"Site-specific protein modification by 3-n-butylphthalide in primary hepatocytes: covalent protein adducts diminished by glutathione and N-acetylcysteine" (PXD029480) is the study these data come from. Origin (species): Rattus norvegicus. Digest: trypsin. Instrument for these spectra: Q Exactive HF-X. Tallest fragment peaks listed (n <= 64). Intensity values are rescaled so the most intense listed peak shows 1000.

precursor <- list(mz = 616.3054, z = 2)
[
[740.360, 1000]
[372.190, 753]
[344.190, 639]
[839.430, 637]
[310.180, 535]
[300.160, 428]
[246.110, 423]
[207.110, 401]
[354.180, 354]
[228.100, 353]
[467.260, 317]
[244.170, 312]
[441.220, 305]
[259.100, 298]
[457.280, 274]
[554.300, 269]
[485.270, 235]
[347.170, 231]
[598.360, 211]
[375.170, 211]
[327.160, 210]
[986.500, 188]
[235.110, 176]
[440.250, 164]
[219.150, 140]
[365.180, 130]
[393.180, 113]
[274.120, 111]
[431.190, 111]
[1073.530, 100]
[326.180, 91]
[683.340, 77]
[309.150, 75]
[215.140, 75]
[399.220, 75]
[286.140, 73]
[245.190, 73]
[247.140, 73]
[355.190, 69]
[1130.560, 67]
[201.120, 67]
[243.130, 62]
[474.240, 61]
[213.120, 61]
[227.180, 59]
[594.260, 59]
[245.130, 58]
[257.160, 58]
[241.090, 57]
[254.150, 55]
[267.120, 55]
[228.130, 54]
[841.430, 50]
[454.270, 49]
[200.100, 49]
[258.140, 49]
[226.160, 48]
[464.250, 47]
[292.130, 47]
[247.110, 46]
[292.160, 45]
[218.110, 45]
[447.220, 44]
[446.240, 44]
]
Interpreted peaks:
218.110: a3
228.100: b3-H2O
246.110: b3
274.120: GSF-H2O internal
286.140: VGE internal
292.130: GSF internal
310.180: y2
365.180: a4
375.170: b4-H2O
393.180: b4
399.220: VGEL internal
441.220: y3
474.240: b5-H2O
554.300: y4
683.340: y5
740.360: y6
839.430: y7
986.500: y8
1073.530: y9
1130.560: y10
Suggested sequence: TGSFVGELMYK
Confidence: very strong, 99%
Modified residues: none
Monoisotopic mass: 1230.5955 Da
Error: +0.6 ppm
Protein: Electrogenic aspartate/glutamate antiporter SLC25A13, mitochondrial (Slc25a13, F1LZW6)
Measured neutral mass: 1230.596 Da
Termini: one end was not made by the enzyme